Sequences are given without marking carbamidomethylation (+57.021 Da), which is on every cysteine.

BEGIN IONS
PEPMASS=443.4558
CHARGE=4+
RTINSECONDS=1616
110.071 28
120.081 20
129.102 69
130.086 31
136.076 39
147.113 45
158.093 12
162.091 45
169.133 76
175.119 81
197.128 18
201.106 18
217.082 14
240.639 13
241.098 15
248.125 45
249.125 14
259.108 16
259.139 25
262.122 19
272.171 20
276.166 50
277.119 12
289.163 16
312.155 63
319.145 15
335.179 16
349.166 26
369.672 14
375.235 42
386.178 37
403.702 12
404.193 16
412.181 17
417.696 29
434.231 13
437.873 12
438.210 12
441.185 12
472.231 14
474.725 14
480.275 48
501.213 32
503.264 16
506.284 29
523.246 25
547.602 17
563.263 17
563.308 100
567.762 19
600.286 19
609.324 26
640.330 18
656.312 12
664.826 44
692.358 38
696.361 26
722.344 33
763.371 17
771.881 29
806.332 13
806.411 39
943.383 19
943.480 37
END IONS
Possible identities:
* MPVDNRN(deam)HNEGMVTR (weak)
* MPVDN(deam)RNHNEGMVTR (weak)
* MPVDNRNHN(deam)EGMVTR (very weak)
These differ only in where the modification sits.
Protein match: Secretogranin-1 (CHGB, P05060)
Marked peaks under the best match: 563.31 y5 | 175.12 y1 | 276.17 y2 | 664.83 y11^2 | 375.24 y3 | 692.36 y6 | 722.34 y12^2 | 501.21 internal-DNRN(deam) | 771.88 y13^2 | 506.28 y4 | 110.07 immonium H | 523.25 internal-NRN(deam)H | 259.14 y2-NH3 | 201.11 a2 | 472.23 y8^2 | 158.09 y1-NH3 | 403.70 y7^2 | 656.31 y11-NH3^2

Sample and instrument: Organism(s): Homo sapiens. Conditions of this sample: clinical group: histologically normal; time: adult; material: adrenal gland; extract: SDS-PAGE gel protein fractionation; method: gel fractionation, LTQ Orbitrap Elite; fraction: 16. Fragmentation type: HCD.